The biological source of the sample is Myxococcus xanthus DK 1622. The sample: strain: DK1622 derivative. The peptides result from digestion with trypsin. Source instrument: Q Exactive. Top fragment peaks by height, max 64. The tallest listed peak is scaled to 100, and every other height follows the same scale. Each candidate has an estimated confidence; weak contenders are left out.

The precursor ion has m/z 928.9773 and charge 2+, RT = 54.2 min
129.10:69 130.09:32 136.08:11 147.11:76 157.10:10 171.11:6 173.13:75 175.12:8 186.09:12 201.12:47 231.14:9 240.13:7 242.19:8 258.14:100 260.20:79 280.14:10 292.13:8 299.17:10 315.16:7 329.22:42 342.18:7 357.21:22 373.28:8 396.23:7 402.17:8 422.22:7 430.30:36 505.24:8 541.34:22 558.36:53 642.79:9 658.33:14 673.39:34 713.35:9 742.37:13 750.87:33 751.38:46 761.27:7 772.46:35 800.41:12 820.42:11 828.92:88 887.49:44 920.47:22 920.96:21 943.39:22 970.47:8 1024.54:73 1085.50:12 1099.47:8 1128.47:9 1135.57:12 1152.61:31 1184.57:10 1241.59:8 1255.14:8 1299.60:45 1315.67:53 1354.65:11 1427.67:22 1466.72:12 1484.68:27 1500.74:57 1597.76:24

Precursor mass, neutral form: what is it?
First m/z − 1.00728, then × 2: 1855.940 Da.

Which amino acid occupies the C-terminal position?
Lysine [K].

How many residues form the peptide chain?
The peptide has 17 residues.

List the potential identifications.
SIGVGQYQHDVDQGLLK [confident]

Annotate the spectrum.
m/z 129.10: y1-H2O
m/z 130.09: y1-NH3
m/z 136.08: imm(Y)
m/z 147.11: y1
m/z 157.10: int(GV)
m/z 171.11: int(IG)
m/z 173.13: a2
m/z 186.09: int(GQ)
m/z 201.12: b2
m/z 240.13: b3-H2O
m/z 242.19: y2-H2O
m/z 258.14: b3
m/z 260.20: y2
m/z 292.13: int(QY)
m/z 299.17: int(QGL)
m/z 329.22: a4
m/z 342.18: int(GVGQ)
m/z 357.21: b4
m/z 373.28: y3
m/z 396.23: b5-H2O
m/z 430.30: y4
m/z 541.34: y5-NH3
m/z 558.36: y5
m/z 658.33: y11++
m/z 673.39: y6
m/z 713.35: y12-H2O++
m/z 742.37: y13-NH3++
m/z 750.87: y13++
m/z 751.38: y13++ M+1
m/z 772.46: y7
m/z 800.41: y14++
m/z 820.42: y15-NH3++
m/z 828.92: y15++
m/z 887.49: y8
m/z 920.47: p-NH3++
m/z 970.47: b9
m/z 1024.54: y9
m/z 1085.50: b10
m/z 1135.57: y10-NH3
m/z 1152.61: y10
m/z 1184.57: b11
m/z 1299.60: b12
m/z 1315.67: y11
m/z 1427.67: b13
m/z 1484.68: b14
m/z 1500.74: y13
m/z 1597.76: b15

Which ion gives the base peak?
m/z 258.14, ion b3, the first 3 residues (SIG), charge 1+.

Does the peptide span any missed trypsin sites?
No missed cleavages.

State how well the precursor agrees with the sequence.
Theoretical m/z = 928.9787, thus error = -1.5 ppm.